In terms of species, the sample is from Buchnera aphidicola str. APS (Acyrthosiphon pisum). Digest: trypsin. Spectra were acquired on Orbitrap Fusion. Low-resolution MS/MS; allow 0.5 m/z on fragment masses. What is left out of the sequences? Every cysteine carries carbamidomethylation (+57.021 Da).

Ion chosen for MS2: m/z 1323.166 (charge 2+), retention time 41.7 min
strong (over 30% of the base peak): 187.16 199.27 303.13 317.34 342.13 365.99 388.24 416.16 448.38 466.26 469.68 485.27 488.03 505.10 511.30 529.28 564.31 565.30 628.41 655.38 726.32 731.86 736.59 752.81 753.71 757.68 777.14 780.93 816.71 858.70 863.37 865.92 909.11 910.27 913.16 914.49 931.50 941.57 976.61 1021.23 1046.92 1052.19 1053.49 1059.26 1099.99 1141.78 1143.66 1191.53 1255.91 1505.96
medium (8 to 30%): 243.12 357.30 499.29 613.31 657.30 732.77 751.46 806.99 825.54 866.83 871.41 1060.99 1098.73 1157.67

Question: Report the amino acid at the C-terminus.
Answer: It is phenylalanine (F).

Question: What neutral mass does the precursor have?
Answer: That works out to 2644.317 Da: (m/z − 1.00728) × 2.

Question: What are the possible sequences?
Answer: SDNVIKEQNIPTDNTIGAGIVYHF
Reliability: 0.99

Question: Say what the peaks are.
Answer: 303.13 y2+ | 416.16 b4+ | 466.26 y3+ | 511.30 b5-H2O+ | 529.28 b5+ | 565.30 y4+ | 657.30 b6+ | 752.81 y14++ | 863.37 y8+ | 914.49 b8+ | 976.61 y9+ | 1059.26 y19++ | 1191.53 y11+

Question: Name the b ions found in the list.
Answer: b4, b5, b6 and b8.

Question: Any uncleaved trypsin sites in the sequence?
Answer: Count: 1. Location: after K6.

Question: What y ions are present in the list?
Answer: y2, y3, y4, y8, y9, y11, y14 and y19.